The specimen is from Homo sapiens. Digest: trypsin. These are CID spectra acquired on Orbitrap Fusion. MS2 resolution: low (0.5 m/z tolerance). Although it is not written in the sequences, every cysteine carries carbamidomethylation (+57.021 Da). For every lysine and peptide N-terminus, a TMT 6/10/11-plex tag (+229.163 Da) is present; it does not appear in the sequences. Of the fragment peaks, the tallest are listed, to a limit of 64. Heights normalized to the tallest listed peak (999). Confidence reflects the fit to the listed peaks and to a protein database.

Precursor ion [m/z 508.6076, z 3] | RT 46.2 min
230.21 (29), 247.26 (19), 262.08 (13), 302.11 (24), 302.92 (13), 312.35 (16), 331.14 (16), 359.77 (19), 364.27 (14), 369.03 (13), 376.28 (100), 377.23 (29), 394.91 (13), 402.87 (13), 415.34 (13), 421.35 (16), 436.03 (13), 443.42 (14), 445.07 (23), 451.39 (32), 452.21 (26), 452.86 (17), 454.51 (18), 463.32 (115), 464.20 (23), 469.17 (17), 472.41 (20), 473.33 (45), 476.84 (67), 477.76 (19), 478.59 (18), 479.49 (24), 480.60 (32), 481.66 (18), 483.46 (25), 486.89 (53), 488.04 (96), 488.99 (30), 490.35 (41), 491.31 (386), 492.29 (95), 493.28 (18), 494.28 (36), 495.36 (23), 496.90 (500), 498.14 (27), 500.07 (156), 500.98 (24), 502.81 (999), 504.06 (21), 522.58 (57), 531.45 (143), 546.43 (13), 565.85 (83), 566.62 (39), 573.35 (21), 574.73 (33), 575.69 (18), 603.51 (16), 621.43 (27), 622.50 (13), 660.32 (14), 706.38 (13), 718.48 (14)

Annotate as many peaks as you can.
376.28 is y1 +K; 463.32 is y2 +S; 621.43 is y4 +GT; 573.35 is b5; 531.45 is b10++; 565.85 is b11-H2O++; 502.81 is p-H2O+++; 377.23 is y1 isotope; 464.20 is y2 isotope; 622.50 is y4 isotope

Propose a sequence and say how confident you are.
GGAGTSQDGTSK (prob. 99%)

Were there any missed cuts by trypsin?
It has none.